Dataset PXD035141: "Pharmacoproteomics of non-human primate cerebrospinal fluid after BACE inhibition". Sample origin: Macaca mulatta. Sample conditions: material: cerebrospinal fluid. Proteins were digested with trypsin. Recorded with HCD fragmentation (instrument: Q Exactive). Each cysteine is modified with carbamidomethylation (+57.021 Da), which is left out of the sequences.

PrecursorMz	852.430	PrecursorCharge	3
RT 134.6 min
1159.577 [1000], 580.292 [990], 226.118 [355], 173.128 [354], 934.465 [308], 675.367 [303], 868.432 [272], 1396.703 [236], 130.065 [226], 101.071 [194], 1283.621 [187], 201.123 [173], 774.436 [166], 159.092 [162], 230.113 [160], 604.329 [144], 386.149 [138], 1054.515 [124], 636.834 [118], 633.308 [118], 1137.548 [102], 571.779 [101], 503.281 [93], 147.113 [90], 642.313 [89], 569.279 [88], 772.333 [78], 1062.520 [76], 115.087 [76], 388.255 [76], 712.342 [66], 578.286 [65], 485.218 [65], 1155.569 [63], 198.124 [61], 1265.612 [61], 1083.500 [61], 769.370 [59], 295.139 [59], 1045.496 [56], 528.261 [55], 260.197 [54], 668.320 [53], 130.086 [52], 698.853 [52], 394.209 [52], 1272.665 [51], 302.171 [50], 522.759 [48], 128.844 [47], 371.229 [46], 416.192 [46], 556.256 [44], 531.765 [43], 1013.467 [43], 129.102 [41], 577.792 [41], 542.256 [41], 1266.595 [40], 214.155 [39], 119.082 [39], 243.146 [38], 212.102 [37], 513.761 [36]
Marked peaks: 101.07 immonium Q | 129.10 y1-H2O | 130.09 y1-NH3 | 147.11 y1 | 159.09 immonium W | 173.13 a2 | 198.12 internal-PQ-CO | 201.12 b2 | 212.10 internal-TQ-H2O | 226.12 internal-PQ | 230.11 internal-TQ | 260.20 y2 | 302.17 b3 | 371.23 y3-NH3 | 386.15 internal-PQC | 388.26 y3 | 416.19 internal-WTQ | 485.22 internal-PQCV | 503.28 y4 | 522.76 y9-H2O^2 | 531.77 y9^2 | 556.26 internal-PQCVA | 569.28 b10-H2O^2 | 571.78 y10-NH3^2 | 578.29 b10^2 | 580.29 y10^2 | 604.33 y5 | 633.31 b11-H2O^2 | 636.83 y11^2 | 642.31 b11^2 | 675.37 y6 | 698.85 b12^2 | 712.34 b6 | 769.37 b7 | 774.44 y7 | 868.43 b8 | 934.47 y8 | 1045.50 y9-NH3 | 1054.52 b9 | 1062.52 y9 | 1137.55 b10-H2O | 1155.57 b10 | 1159.58 y10 | 1265.61 b11-H2O | 1266.60 b11-NH3 | 1272.67 y11 | 1283.62 b11 | 1396.70 b12
Potential peptides:
1) SITCIHGVWTQLPQCVATDQLK (prob. 0.99)
Molecular formula: C111H179N31O34S2; Theoretical neutral mass: 2554.2672 Da; Explained intensity: 88%; Backbone bonds with an ion: 18 of 21; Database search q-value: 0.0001